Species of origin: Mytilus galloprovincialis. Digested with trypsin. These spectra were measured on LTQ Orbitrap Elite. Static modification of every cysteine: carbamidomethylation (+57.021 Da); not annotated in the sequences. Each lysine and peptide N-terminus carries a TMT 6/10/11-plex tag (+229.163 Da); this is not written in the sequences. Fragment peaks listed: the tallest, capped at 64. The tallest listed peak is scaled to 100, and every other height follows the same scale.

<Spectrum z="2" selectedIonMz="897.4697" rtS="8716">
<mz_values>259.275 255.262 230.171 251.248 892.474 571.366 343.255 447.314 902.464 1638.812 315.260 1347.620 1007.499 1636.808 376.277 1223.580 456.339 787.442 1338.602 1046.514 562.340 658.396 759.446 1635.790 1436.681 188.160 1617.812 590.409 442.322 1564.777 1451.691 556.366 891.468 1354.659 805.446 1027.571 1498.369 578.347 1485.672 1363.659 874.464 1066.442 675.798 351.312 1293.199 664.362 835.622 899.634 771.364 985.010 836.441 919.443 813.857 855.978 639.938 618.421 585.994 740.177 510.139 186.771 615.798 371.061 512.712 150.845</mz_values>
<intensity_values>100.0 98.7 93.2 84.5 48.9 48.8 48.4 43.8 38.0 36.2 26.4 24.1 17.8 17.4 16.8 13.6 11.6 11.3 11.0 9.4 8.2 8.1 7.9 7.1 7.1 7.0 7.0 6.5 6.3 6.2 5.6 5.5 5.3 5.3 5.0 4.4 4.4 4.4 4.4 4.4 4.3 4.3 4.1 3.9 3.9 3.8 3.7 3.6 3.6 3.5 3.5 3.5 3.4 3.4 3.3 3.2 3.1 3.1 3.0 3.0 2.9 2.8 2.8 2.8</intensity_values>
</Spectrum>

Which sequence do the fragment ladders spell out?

The precursor at m/z 897.4697, charge 2+, has a neutral mass of 1792.925 Da.

From the C-terminus, the y series, with water plus one proton (19.018) as its origin:
y1 376.277: +357.259 = K(+229.16)
y2 447.314: +71.037 = A
y3 562.340: +115.026 = D
y ion 892.474: +330.134 = an unassigned stretch
y ion 1007.499: +115.025 = a mass that would fit D
y ion 1223.580: +216.081 = a gap consistent with D + T, or E + S
y ion 1338.602: +115.022 = D
y ion 1451.691: +113.089 = L/I
MH+ exceeds the last y ion by 342.24, corresponding to L/I with the terminal +229.16

Beginning at a proton (1.007), read the b ions from the N-terminus:
b1 343.255: +342.248 = L/I with the terminal +229.16
b2 456.339: +113.084 = L/I
b3 571.366: +115.027 = D
b4 658.396: +87.030 = S
b5 787.442: +129.046 = E
b6 902.464: +115.022 = a mass that would fit D
b8 1046.514: +144.050 = a gap consistent with G + S
b10 1347.620: +301.106 = a gap consistent with D + W
Step from the last b ion to MH+ less water: 428.30 = a gap consistent with A + K(+229.16)

b 1046.514 plus y 562.340 differs from the neutral mass plus two protons by 186.09 = W

So far the sequence reads LLDSE<gap 115.022><gap 144.050>WDAK, with masses in place of the unread parts. L is written for L/I.

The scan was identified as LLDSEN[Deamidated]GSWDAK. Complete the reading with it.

Gap 115.022 -> N[Deamidated] (115.027)
Gap 144.050 -> GS (144.053)
The whole peptide comes to 1792.925 Da, against 1792.925 measured.

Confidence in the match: firm, 98%
Peak labels: [(376.28, "y1"), (447.31, "y2"), (562.34, "y3"), (892.47, "y6"), (1007.50, "y7"), (1223.58, "y9"), (1338.60, "y10"), (1451.69, "y11"), (343.26, "b1"), (456.34, "b2"), (571.37, "b3"), (658.40, "b4"), (787.44, "b5"), (902.46, "b6"), (1046.51, "b8"), (1347.62, "b10"), (874.46, "y6-H2O"), (315.26, "a1"), (759.45, "a5"), (230.17, "cleaved tag")]